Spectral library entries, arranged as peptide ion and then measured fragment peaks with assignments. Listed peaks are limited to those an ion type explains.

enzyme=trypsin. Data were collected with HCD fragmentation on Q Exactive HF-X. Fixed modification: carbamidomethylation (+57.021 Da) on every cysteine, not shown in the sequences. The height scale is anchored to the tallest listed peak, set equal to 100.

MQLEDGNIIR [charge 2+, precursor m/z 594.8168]
```
929.52 (100.00) "y8"
104.05 (77.98) "M immonium"
260.11 (76.37) "b2"
816.43 (52.00) "y7"
515.34 (47.71) "y4"
572.36 (30.83) "y5"
687.39 (29.10) "y6"
175.12 (26.90) "y1"
243.08 (21.11) "b2-NH3"
520.29 (16.32) "y9-H2O^2"
1040.55 (15.06) "y9-NH3"
102.06 (15.01) "E immonium"
373.20 (9.38) "b3"
288.21 (7.89) "y2"
1057.58 (6.85) "y9"
101.07 (6.08) "Q immonium"
```
Confidence: very strong, 99%

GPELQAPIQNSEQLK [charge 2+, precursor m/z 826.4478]
```
1056.58 (100.00) "y9"
284.13 (59.80) "b3"
1127.62 (54.52) "y10"
596.31 (21.43) "b6"
397.22 (19.98) "b4"
369.22 (19.12) "a4"
155.08 (18.43) "b2"
1255.68 (18.15) "y11"
1238.65 (16.48) "y11-NH3"
525.28 (14.17) "b5"
147.11 (12.27) "y1"
127.09 (11.65) "a2"
846.45 (8.58) "y7"
129.10 (8.07) "y1-H2O"
718.39 (8.00) "y6"
256.13 (6.76) "a3"
578.30 (6.17) "b6-H2O"
568.32 (5.98) "a6"
130.09 (5.78) "y1-NH3"
260.20 (5.48) "y2"
```
Confidence: very strong, 99%

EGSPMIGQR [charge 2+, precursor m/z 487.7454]
```
360.20 (100.00) "y3"
351.20 (88.49) "y6^2"
473.29 (85.19) "y4"
701.39 (64.42) "y6"
604.33 (43.56) "y5"
353.15 (36.32) "b4-H2O"
175.12 (20.13) "y1"
101.07 (14.82) "Q immonium"
187.07 (14.04) "b2"
256.10 (13.66) "b3-H2O"
102.06 (12.25) "a1"
169.06 (10.79) "b2-H2O"
385.71 (10.75) "y7-H2O^2"
484.19 (9.96) "b5-H2O"
845.44 (8.19) "y8"
788.42 (7.02) "y7"
394.72 (6.78) "y7^2"
274.11 (5.79) "b3"
342.19 (5.40) "y3-H2O"
303.18 (4.90) "y2"
104.05 (4.43) "M immonium"
456.26 (4.08) "y4-NH3"
```
Confidence: very strong, 99%

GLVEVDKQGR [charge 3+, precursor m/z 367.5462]
```
143.12 (100.00) "a2"
465.76 (43.42) "y8^2"
175.12 (33.96) "y1"
407.22 (33.08) "y7-H2O^2"
702.40 (32.49) "y6"
603.33 (29.43) "y5"
232.14 (29.17) "y2"
416.23 (28.58) "y7^2"
351.70 (26.00) "y6^2"
488.30 (20.28) "y4"
171.12 (17.55) "b2"
360.20 (16.26) "y3"
302.17 (8.78) "y5^2"
831.44 (8.52) "y7"
102.06 (7.14) "E immonium"
244.65 (5.40) "y4^2"
236.14 (3.89) "y4-NH3^2"
112.09 (2.94) "R-NH3 immonium"
457.25 (2.70) "y8-NH3^2"
```
Confidence: very strong, 99%